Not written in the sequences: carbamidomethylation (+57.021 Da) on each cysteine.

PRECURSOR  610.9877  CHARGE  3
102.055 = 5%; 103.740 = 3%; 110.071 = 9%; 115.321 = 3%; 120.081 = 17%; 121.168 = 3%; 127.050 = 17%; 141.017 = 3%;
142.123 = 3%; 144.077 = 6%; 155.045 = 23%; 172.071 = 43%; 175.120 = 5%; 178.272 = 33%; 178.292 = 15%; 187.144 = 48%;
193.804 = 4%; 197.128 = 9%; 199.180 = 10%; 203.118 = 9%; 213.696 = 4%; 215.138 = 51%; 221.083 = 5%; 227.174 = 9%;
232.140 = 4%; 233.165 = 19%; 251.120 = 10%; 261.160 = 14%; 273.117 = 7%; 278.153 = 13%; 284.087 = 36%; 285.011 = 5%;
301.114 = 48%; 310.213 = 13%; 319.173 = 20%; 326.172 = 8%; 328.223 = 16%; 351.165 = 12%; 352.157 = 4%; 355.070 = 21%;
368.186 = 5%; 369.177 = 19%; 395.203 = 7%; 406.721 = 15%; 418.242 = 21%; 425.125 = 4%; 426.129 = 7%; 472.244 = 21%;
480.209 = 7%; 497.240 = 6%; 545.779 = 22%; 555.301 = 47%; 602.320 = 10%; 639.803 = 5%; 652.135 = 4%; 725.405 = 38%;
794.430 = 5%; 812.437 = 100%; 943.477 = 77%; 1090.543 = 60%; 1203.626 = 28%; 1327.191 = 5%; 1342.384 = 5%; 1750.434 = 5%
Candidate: GNEITLLFMSGIHVSGR
Match confidence: high
Lower-ranked matches: none
Modified residues: none
Elemental formula: C80H131N23O24S
Calculated monoisotopic mass: 1829.9458 Da
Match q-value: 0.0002
Protein's organism: Homo sapiens
Order not fixed by the main ion series: G1-N2, I4-L6, G11-I12
Annotated peaks:
102.055 = 5% [immonium E]; 103.740 = 3% [unassigned]; 110.071 = 9% [immonium H]; 115.321 = 3% [unassigned]; 120.081 = 17% [immonium F]; 121.168 = 3% [unassigned]; 127.050 = 17% [unassigned]; 141.017 = 3% [unassigned];
142.123 = 3% [unassigned]; 144.077 = 6% [a2]; 155.045 = 23% [b2-NH3]; 172.071 = 43% [b2]; 175.120 = 5% [y1]; 178.272 = 33% [unassigned]; 178.292 = 15% [unassigned]; 187.144 = 48% [internal IT-CO];
193.804 = 4% [unassigned]; 197.128 = 9% [internal IT-H2O]; 199.180 = 10% [internal LL-CO]; 203.118 = 9% [unassigned]; 213.696 = 4% [unassigned]; 215.138 = 51% [internal IT]; 221.083 = 5% [unassigned]; 227.174 = 9% [internal LL];
232.140 = 4% [y2]; 233.165 = 19% [internal LF-CO]; 251.120 = 10% [unassigned]; 261.160 = 14% [internal LF]; 273.117 = 7% [a3]; 278.153 = 13% [y5++]; 284.087 = 36% [b3-NH3]; 285.011 = 5% [unassigned];
301.114 = 48% [b3]; 310.213 = 13% [internal ITL-H2O]; 319.173 = 20% [y3]; 326.172 = 8% [unassigned]; 328.223 = 16% [internal ITL]; 351.165 = 12% [unassigned]; 352.157 = 4% [unassigned]; 355.070 = 21% [unassigned];
368.186 = 5% [unassigned]; 369.177 = 19% [unassigned]; 395.203 = 7% [internal SGIH]; 406.721 = 15% [y8++]; 418.242 = 21% [y4]; 425.125 = 4% [unassigned]; 426.129 = 7% [unassigned]; 472.244 = 21% [y9++];
480.209 = 7% [unassigned]; 497.240 = 6% [b5-H2O]; 545.779 = 22% [y10++]; 555.301 = 47% [y5]; 602.320 = 10% [y11++]; 639.803 = 5% [unassigned]; 652.135 = 4% [unassigned]; 725.405 = 38% [y7];
794.430 = 5% [y8-H2O]; 812.437 = 100% [y8]; 943.477 = 77% [y9]; 1090.543 = 60% [y10]; 1203.626 = 28% [y11]; 1327.191 = 5% [unassigned]; 1342.384 = 5% [unassigned]; 1750.434 = 5% [unassigned]

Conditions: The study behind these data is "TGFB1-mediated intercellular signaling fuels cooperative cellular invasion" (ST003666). The origin of the sample is Homo sapiens. Recorded for this sample: material: conditioned medium; strain: follower subpopulation. The digest was prepared with trypsin. The spectra come from Thermo Orbitrap Fusion Lumos Tribrid, and fragmentation was by HCD.